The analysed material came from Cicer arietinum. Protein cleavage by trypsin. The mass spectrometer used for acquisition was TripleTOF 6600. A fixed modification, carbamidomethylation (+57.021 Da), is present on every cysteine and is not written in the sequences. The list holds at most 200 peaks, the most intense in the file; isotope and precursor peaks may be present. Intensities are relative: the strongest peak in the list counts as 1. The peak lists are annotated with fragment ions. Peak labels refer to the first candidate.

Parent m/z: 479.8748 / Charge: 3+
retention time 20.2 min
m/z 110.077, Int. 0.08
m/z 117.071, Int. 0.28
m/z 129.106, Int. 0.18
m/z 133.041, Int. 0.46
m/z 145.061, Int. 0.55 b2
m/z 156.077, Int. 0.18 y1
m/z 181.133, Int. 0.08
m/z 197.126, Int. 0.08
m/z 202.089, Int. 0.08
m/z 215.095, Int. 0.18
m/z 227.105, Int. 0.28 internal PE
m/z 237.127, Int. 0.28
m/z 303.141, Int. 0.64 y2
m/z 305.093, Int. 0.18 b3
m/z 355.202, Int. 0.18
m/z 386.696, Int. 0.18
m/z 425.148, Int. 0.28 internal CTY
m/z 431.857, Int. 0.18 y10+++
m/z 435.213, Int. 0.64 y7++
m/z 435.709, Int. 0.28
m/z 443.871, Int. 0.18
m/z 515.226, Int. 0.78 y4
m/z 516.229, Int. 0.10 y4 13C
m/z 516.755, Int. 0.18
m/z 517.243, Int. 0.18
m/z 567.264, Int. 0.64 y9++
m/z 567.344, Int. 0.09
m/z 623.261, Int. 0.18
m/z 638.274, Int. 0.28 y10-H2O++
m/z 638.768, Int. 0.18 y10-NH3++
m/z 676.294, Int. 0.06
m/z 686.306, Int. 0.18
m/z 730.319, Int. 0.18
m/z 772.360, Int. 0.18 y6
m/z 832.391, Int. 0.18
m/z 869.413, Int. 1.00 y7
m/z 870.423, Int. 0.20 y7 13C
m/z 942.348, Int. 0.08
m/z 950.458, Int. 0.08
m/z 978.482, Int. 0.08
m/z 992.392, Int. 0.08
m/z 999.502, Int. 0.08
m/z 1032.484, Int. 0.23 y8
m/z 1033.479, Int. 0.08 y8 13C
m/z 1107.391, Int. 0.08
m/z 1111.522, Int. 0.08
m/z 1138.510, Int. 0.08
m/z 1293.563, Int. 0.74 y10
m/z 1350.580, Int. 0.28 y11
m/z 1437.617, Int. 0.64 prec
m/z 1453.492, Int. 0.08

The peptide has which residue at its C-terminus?
Histidine, symbol H.

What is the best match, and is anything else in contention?
1) SGCTYPEKPDFH (secure)